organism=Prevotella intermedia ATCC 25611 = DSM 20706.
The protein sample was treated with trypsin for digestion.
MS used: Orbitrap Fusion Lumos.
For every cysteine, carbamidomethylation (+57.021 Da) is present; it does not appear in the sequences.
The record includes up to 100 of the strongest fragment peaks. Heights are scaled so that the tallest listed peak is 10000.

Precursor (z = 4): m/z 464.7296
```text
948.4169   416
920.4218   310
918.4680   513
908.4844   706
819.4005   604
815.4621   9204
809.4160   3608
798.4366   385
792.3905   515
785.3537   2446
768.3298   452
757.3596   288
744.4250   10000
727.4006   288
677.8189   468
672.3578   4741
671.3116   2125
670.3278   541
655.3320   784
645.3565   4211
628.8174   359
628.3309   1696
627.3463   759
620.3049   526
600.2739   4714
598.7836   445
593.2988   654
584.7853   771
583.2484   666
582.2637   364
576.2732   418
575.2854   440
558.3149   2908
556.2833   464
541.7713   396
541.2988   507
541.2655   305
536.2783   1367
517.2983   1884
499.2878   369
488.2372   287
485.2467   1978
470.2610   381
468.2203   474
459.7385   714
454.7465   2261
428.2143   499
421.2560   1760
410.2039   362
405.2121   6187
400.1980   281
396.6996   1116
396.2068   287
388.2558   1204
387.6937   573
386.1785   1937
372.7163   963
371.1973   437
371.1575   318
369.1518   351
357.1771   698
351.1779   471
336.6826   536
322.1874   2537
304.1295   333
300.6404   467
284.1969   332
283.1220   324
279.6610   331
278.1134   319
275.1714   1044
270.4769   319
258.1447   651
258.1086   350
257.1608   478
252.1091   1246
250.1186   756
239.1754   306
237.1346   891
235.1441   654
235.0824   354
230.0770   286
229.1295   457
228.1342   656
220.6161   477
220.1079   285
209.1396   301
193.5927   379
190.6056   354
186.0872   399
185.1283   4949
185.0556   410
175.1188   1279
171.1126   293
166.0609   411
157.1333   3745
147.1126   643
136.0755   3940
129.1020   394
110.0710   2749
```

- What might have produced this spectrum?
  * DNRVDANYVHNHVFR [very high, 99%]

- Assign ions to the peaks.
  immonium H at 110.0710 | immonium Y at 136.0755 | y1 at 175.1188 | int AN at 186.0872 | b3 2+ at 193.5927 | int VH-CO at 209.1396 | b2 at 230.0770 | int VH at 237.1346 | int NY-CO at 250.1186 | int HN at 252.1091 | y6 3+ at 270.4769 | int NY at 278.1134 | y4 2+ at 279.6610 | b5 2+ at 300.6404 | y2 at 322.1874 | y5 2+ at 336.6826 | int VHN at 351.1779 | b3-NH3 at 369.1518 | b3 at 386.1785 | y6-NH3 2+ at 396.6996 | int YVH at 400.1980 | y6 2+ at 405.2121 | y3 at 421.2560 | y7 2+ at 454.7465 | b4-NH3 at 468.2203 | b4 at 485.2467 | int VHNH at 488.2372 | y8 2+ at 536.2783 | y4 at 558.3149 | b5-H2O at 582.2637 | b5-NH3 at 583.2484 | y9-NH3 2+ at 584.7853 | y9 2+ at 593.2988 | b5 at 600.2739 | y10-NH3 2+ at 620.3049 | y10 2+ at 628.8174 | y5-NH3 at 655.3320 | b6 at 671.3116 | y5 at 672.3578 | y11-NH3 2+ at 677.8189 | a7 at 757.3596 | b7-NH3 at 768.3298 | b7 at 785.3537 | y6-NH3 at 792.3905 | y6 at 809.4160 | y7 at 908.4844 | a8 at 920.4218 | b8 at 948.4169
Probable co-eluting peptide: IAVQELQK/2 at m/z 464.78, with y1 at 147.1126 | b2 at 185.1283 | y2 at 275.1714 | b3 at 284.1969 | y3 at 388.2558 | y4 at 517.2983 | b5 at 541.2988 | y5 at 645.3565 | y6 at 744.4250 | y7 at 815.4621